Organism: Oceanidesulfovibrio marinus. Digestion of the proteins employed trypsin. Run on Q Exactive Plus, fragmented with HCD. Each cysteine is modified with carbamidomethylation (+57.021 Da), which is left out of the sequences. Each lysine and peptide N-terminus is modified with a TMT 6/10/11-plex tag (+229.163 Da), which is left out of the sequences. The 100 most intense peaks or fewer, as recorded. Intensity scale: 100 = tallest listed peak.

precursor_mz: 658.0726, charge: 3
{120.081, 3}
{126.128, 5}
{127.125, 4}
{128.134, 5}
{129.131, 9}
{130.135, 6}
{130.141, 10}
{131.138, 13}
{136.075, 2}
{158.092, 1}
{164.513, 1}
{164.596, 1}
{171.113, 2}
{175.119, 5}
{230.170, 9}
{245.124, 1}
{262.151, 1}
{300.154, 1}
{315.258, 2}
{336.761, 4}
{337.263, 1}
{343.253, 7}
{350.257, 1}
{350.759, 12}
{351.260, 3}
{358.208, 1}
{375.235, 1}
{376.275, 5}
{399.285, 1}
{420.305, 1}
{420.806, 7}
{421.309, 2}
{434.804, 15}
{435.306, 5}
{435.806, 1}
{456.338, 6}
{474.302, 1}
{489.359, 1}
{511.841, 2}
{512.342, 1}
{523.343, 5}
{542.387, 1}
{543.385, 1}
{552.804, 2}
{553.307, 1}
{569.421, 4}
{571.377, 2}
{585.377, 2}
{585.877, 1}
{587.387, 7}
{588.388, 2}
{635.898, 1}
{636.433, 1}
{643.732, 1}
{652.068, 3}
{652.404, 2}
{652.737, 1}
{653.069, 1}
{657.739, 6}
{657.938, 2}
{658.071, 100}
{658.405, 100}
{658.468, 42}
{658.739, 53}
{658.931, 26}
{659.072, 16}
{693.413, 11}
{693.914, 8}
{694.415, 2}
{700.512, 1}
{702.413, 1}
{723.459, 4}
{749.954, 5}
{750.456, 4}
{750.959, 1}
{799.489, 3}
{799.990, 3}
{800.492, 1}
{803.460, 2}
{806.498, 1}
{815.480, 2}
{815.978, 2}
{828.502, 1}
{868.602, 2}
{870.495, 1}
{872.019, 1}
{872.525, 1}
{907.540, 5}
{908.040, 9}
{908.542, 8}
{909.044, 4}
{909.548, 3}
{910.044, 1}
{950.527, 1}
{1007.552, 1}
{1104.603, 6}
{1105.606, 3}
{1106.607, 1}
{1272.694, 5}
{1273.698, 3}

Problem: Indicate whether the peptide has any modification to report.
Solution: No, nothing to report.

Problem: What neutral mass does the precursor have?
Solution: Evaluating 3 × (m/z − 1.00728) gives 1971.196 Da.

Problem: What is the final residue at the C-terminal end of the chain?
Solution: Arginine, symbol R.

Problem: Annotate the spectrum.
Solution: 175.12 y1 +R; 262.15 y2 +S; 375.24 y3 +L; 474.30 y4 +V; 587.39 y5 +L; 702.41 y6 +D; 803.46 y7 +T; 950.53 y8 +F; 1007.55 y9 +G; 1104.60 y10 +P; 552.80 y10++; 1272.69 y12 +PA; 815.48 y13++ +K; 343.25 b1 +L; 700.51 b2 +K; 350.76 b2++; 399.29 b3++ +P; 868.60 b4 +A; 434.80 b4++; 511.84 b6++ +PG; 585.38 b7++ +F; 635.90 b8++ +T; 693.41 b9++ +D; 749.95 b10++ +L; 799.49 b11++ +V; 158.09 y1-NH3; 245.12 y2-NH3; 358.21 y3-NH3; 315.26 a1; 652.07 p-H2O+++; 658.07 p+++; 120.08 imm. F; 230.17 whole tag; 126.13 reporter; 127.13 reporter; 128.13 reporter; 129.13 reporter; 130.14 reporter; 130.14 reporter; 131.14 reporter; 351.26 b2++ isotope; 435.31 b4++ isotope; 435.81 b4++ 2nd isotope; 512.34 b6++ isotope; 553.31 y10++ isotope; 585.88 b7++ isotope; 588.39 y5 isotope; 652.40 p-H2O+++ isotope; 652.74 p-H2O+++ 2nd isotope; 653.07 p-H2O+++ 3rd isotope; 658.41 p+++ isotope; 658.74 p+++ 2nd isotope; 659.07 p+++ 3rd isotope; 693.91 b9++ isotope; 694.42 b9++ 2nd isotope; 750.46 b10++ isotope; 750.96 b10++ 2nd isotope; 799.99 b11++ isotope; 800.49 b11++ 2nd isotope; 815.98 y13++ isotope; 1105.61 y10 isotope; 1106.61 y10 2nd isotope; 1273.70 y12 isotope

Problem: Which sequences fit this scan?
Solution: LKPAPGFTDLVLSR
Confidence: very high
Could also be: none close